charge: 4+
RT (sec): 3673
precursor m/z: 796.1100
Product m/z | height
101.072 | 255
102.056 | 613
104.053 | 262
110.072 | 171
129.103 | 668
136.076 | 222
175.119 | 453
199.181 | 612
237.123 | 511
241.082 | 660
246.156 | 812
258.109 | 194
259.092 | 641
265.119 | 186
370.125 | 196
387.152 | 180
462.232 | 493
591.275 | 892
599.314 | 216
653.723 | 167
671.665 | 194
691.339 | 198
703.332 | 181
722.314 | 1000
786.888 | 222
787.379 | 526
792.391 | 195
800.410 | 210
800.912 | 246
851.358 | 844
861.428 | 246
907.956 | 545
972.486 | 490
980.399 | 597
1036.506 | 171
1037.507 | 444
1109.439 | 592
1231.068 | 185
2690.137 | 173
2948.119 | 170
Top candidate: ILQLKESRQEEMNSQQ[+0.9840]EEEEMETDAR
Match confidence: about even
Not ruled out: ILQLKESRQEEMNSQQEEEEMETDAR via the M+1 peak, less likely
Observed mass: 3180.411 Da
Annotated peaks for the leading candidate:
Q immonium: 101.072
E immonium: 102.056
M immonium: 104.053
y_1: 175.119
a_2: 199.181
internal EE-H2O: 241.082
y_2: 246.156
internal QE: 258.109
internal EE: 259.092
internal QEE: 387.152
y_4: 462.232
y_5: 591.275
y_6: 722.314
b_13²⁺: 800.410
b_13²⁺ iso1: 800.912
y_7: 851.358
b_15²⁺: 907.956
b_16²⁺: 972.486
y_8: 980.399
y_9: 1109.439

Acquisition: The sample originates from Homo sapiens. Experimental condition: strain: K562; material: nuclear fraction; extract: total protein; method: nanoLC-MS/MS Q Exactive Plus, data-dependent. The peptides result from digestion with trypsin. Peptides were fragmented with HCD.